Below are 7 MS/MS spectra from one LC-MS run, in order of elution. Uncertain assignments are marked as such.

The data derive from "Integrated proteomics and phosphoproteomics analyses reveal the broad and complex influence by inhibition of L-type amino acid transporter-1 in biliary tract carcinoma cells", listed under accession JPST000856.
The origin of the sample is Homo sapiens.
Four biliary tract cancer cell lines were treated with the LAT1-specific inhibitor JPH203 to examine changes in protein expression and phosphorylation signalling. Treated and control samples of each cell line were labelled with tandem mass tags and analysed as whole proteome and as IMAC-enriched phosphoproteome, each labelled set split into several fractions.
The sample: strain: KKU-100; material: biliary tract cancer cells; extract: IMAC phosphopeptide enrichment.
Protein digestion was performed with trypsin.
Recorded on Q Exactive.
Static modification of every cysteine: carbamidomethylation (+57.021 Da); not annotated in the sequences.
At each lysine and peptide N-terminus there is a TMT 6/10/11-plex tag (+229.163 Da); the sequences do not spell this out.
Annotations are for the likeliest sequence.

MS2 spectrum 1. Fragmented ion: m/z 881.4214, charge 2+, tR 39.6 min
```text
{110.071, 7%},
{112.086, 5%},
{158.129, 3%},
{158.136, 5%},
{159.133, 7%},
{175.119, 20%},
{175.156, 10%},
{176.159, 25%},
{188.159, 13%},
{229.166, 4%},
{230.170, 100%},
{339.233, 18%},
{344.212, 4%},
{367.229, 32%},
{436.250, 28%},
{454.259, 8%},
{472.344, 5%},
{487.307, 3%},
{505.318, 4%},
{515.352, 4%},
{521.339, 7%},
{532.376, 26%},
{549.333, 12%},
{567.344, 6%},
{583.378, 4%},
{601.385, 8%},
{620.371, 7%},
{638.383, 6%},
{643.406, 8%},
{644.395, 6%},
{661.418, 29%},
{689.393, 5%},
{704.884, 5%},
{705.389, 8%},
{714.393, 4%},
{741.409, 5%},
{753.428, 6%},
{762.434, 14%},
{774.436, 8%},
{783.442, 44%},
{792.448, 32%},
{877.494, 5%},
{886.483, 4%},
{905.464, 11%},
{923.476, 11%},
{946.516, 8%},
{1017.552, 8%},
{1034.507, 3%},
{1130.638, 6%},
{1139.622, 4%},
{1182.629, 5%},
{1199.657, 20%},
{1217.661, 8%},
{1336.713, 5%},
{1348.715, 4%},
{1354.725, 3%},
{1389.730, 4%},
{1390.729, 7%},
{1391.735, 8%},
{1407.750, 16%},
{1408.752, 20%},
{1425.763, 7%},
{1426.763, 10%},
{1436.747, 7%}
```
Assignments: imm H at 110.071, imm R-NH3 at 112.086, y1 at 175.119, tag ion at 230.170, a1 at 339.233, b1 at 367.229, b2-H3PO4 at 436.250, y2-NH3 at 515.352, y2 at 532.376, b3-H3PO4 at 549.333, b4-H3PO4 at 620.371, y3-H2O at 643.406, y3-NH3 at 644.395, y3 at 661.418, y5 at 877.494, y6-H3PO4 at 946.516, y7-H3PO4 at 1017.552, y8-H3PO4 at 1130.638
Candidate sequences: {"HS[+79.9663]LAS[+79.9663]TDEKR": "good, 95%"}
Chemical formula: C62[13C]8H120N18[15N]2O28P2 | Theoretical neutral mass: 1760.8265 Da | Bonds covered: 5 of 9

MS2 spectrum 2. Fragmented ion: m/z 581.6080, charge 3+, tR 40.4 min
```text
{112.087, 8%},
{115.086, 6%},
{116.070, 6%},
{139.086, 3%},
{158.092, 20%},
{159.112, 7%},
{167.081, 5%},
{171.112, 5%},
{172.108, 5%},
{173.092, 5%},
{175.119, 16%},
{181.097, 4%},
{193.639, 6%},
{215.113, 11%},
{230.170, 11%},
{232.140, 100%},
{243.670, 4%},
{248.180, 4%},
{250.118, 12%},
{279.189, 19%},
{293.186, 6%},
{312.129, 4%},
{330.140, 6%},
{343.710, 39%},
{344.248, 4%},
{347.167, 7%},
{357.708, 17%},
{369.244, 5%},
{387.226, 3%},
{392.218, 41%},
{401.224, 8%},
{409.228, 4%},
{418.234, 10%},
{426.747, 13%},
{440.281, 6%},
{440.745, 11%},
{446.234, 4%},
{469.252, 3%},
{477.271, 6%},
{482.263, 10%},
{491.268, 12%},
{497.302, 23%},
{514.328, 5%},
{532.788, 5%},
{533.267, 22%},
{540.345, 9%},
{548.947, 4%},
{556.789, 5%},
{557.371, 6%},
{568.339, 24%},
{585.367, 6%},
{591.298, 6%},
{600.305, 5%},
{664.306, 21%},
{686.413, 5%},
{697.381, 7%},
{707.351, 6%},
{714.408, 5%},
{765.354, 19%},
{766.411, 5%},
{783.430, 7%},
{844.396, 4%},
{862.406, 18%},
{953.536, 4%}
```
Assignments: imm R-NH3 at 112.087, y1-NH3 at 158.092, y1 at 175.119, b1^2+ at 193.639, y2-NH3 at 215.113, tag ion at 230.170, y2 at 232.140, b4^2+ at 293.186, y3-NH3 at 330.140, y3 at 347.167, b5^2+ at 357.708, b6-H3PO4^2+ at 392.218, b2-NH3 at 440.281, b7-H3PO4^2+ at 440.745, y4 at 446.234, b8-H3PO4^2+ at 491.268, b3-NH3 at 497.302, b3 at 514.328, y5 at 533.267, precursor-H3PO4^3+ at 548.947, b9-H3PO4^2+ at 556.789, a4 at 557.371, b4-NH3 at 568.339, b4 at 585.367, b10-H3PO4^2+ at 600.305, y6 at 664.306, a5 at 686.413, b5-NH3 at 697.381, b12-H3PO4^2+ at 707.351, b5 at 714.408, y7 at 765.354, b6-H3PO4 at 783.430, y8-H2O at 844.396, y8 at 862.406
Candidate sequences: {"RAGAES[+79.9663]PTMSVDGR": "firm, 99%"}
Chemical formula: C64[13C]4H117N21[15N]O27PS | Theoretical neutral mass: 1741.8021 Da | Bonds covered: 12 of 13

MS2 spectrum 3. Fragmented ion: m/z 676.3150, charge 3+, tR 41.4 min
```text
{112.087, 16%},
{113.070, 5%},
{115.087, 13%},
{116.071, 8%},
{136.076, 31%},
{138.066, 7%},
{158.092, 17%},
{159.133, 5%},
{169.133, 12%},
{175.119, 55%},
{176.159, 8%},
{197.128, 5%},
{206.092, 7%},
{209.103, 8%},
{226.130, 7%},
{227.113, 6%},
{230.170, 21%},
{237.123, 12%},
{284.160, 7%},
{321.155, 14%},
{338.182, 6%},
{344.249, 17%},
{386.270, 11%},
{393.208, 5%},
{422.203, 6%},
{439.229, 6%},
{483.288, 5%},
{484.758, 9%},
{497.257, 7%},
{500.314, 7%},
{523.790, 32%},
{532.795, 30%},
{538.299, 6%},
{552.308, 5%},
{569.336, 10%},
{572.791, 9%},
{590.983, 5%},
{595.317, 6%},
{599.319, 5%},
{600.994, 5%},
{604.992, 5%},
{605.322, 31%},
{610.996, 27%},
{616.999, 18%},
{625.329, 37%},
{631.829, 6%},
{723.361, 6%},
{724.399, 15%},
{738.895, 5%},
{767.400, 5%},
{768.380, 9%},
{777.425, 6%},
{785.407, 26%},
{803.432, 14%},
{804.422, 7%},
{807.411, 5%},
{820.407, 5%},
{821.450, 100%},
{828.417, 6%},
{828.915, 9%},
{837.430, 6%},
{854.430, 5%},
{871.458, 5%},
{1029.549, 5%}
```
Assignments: imm R-NH3 at 112.087, imm Y at 136.076, y1-NH3 at 158.092, internal PV-CO at 169.133, y1 at 175.119, internal PV at 197.128, tag ion at 230.170, internal PVS at 284.160, y2-NH3 at 321.155, y2 at 338.182, b1 at 386.270, b5-H3PO4^2+ at 393.208, y3-NH3 at 422.203, y3 at 439.229, b2-NH3 at 483.288, b2 at 500.314, y9-H3PO4^2+ at 523.790, y4 at 538.299, b3-H3PO4 at 569.336, y5 at 625.329, y11-H3PO4^2+ at 631.829, y6 at 724.399, b5-H3PO4 at 785.407, y7-H2O at 803.432, y7-NH3 at 804.422, y7 at 821.450
Candidate sequences: {"RNS[+79.9663]TDS[+79.9663]RPVSVTYR": "good, 90%", "RNST[+79.9663]DS[+79.9663]RPVSVTYR": "speculative, 5%"}
Chemical formula: C75[13C]4H134N25[15N]O32P2 | Theoretical neutral mass: 2025.9237 Da | Bonds covered: 9 of 13 | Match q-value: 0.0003

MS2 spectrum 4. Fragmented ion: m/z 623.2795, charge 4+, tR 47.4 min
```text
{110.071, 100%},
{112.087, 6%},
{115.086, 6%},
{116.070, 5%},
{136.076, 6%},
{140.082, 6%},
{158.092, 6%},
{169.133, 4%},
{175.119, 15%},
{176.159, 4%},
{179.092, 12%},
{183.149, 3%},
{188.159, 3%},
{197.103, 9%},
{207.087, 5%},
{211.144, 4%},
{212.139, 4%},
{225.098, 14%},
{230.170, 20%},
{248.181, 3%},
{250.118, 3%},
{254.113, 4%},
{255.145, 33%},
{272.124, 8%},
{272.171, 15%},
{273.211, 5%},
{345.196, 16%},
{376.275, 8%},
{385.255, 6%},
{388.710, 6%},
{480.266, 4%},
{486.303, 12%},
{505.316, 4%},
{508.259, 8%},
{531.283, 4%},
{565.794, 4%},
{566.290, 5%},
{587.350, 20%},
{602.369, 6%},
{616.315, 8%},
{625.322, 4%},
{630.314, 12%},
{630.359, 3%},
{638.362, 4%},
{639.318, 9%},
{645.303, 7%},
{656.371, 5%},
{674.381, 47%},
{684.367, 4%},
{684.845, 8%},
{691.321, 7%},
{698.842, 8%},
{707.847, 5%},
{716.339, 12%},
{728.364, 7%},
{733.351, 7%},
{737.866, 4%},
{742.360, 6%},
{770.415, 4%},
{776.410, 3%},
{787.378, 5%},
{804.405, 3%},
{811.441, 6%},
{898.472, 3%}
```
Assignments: imm H at 110.071, imm R-NH3 at 112.087, imm Y at 136.076, y1-NH3 at 158.092, y1 at 175.119, internal LP-CO at 183.149, internal HS-CO at 197.103, internal HS-H2O at 207.087, internal LP at 211.144, internal HS at 225.098, tag ion at 230.170, y2-NH3 at 255.145, y2 at 272.171, b1 at 345.196, y3 at 385.255, a2 at 480.266, y4 at 486.303, b2 at 508.259, b7-H3PO4^2+ at 531.283, y5 at 587.350, b9-H3PO4^2+ at 639.318, y6-H2O at 656.371, y6 at 674.381, b4-H3PO4 at 691.321, b10-H3PO4^2+ at 707.847, b5-H3PO4 at 804.405, y7 at 811.441
Candidate sequences: {"DYNS[+79.9663]LTRSEHS[+79.9663]HSTTLPR": "tentative, 60%", "DYNSLT[+79.9663]RSEHS[+79.9663]HSTTLPR": "speculative, 15%", "DYNS[+79.9663]LTRS[+79.9663]EHSHSTTLPR": "speculative, 10%", "DYNSLTRS[+79.9663]EHS[+79.9663]HSTTLPR": "speculative, 10%"}

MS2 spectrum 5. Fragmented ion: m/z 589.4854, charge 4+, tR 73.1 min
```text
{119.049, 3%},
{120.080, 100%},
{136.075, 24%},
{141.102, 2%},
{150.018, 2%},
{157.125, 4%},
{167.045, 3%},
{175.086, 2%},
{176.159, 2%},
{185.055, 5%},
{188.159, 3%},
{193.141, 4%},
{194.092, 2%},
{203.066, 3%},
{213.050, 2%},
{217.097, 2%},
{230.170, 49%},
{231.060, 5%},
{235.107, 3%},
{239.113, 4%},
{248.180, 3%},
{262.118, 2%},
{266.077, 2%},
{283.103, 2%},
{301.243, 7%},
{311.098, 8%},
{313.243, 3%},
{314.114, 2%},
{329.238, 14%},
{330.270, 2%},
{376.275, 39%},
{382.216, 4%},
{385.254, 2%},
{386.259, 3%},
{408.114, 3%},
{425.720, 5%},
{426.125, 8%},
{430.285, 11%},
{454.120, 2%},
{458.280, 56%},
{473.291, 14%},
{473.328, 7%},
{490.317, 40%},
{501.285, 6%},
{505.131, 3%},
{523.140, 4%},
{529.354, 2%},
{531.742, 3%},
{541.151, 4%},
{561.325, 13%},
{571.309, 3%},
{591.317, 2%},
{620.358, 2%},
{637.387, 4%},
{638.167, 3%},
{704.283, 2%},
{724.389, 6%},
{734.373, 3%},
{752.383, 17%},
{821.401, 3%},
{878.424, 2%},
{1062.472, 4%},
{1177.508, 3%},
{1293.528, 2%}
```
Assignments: imm F at 120.080, imm Y at 136.075, internal DD-CO at 203.066, tag ion at 230.170, internal DD at 231.060, internal FN at 262.118, a1 at 301.243, b1 at 329.238, y1 at 376.275, a2 at 430.285, b2 at 458.280, y2-NH3 at 473.291, y2 at 490.317, a3 at 561.325, b3-H2O at 571.309, y3-NH3 at 620.358, y3 at 637.387, a4 at 724.389, b4-H2O at 734.373, b4 at 752.383, b5-H3PO4 at 821.401, b6-H3PO4 at 878.424
Candidate sequences: {"VEMYS[+79.9663]GS[+79.9663]DDDDDFNK": "firm, 99%"}
Chemical formula: C87[13C]8H143N19[15N]2O42P2S | Theoretical neutral mass: 2353.9105 Da | Bonds covered: 6 of 14 | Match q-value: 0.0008

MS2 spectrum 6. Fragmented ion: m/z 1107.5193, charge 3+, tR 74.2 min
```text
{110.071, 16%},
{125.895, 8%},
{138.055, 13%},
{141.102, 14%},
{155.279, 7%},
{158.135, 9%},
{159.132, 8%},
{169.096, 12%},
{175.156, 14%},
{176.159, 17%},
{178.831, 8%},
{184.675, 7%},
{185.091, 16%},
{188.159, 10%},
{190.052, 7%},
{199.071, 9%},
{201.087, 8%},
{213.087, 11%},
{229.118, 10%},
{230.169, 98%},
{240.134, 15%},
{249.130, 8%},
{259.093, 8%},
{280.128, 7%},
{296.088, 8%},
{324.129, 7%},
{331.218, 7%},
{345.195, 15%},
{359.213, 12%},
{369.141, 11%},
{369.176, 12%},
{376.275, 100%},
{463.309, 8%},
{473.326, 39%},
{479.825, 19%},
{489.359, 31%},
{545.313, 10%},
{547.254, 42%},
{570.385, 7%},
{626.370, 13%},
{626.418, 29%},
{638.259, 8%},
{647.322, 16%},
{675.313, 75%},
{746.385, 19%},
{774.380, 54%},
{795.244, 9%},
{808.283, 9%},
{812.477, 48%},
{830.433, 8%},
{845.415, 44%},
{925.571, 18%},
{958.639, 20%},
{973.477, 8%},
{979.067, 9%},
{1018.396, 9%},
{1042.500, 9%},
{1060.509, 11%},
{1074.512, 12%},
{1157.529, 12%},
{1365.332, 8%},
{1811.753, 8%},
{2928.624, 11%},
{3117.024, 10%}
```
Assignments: imm H at 110.071, internal PA-CO at 141.102, internal PA at 169.096, internal AE at 201.087, tag ion at 230.169, internal PAA at 240.134, internal EE at 259.093, internal GEH at 324.129, b1 at 345.195, internal PAAE at 369.176, y1 at 376.275, y2 at 489.359, b3 at 547.254, y3 at 626.418, a4 at 647.322, b4 at 675.313, a5 at 746.385, b5 at 774.380, y5 at 812.477, b6 at 845.415, y6 at 925.571, b7 at 973.477, b8-H2O at 1042.500, b8 at 1060.509, b9-H2O at 1157.529
Candidate sequences: {"DSDQVAQSDGEES[+79.9663]PAAEEQLLGEHIK": "good, 85%", "DSDQVAQS[+79.9663]DGEESPAAEEQLLGEHIK": "speculative, 5%"}
Chemical formula: C130[13C]8H221N34[15N]2O56P | Theoretical neutral mass: 3319.5499 Da | Bonds covered: 12 of 25 | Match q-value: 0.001

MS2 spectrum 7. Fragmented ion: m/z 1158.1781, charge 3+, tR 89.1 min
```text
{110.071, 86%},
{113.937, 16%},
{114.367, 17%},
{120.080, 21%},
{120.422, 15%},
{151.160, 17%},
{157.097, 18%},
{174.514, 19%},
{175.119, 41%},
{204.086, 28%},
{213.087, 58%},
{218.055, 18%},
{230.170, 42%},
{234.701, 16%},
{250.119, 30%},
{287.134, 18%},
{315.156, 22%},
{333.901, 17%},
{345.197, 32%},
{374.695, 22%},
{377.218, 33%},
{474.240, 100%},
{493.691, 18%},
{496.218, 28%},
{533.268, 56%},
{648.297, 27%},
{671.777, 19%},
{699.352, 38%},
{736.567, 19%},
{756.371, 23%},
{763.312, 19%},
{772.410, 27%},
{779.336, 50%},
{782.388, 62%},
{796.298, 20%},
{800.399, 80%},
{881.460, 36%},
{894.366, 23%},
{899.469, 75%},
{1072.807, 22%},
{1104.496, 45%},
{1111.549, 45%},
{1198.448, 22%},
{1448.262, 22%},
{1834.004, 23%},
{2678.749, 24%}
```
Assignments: imm F at 120.080, y1 at 175.119, internal PD at 213.087, tag ion at 230.170, y2-NH3 at 287.134, b1 at 345.197, b2 at 474.240, y4 at 533.268, y5 at 648.297, b4 at 699.352, a5 at 772.410, y6 at 779.336, b5-H2O at 782.388, b5 at 800.399, b6-H2O at 881.460, y7 at 894.366, b6 at 899.469, y9 at 1104.496, b8 at 1111.549
Candidate sequences: {"DEPQTVPDVPSFGES[+79.9663]PPLS[+79.9663]PIDMDTQER": "tentative, 60%", "DEPQTVPDVPS[+79.9663]FGESPPLS[+79.9663]PIDMDTQER": "speculative, 20%", "DEPQTVPDVPS[+79.9663]FGES[+79.9663]PPLSPIDMDTQER": "speculative, 10%"}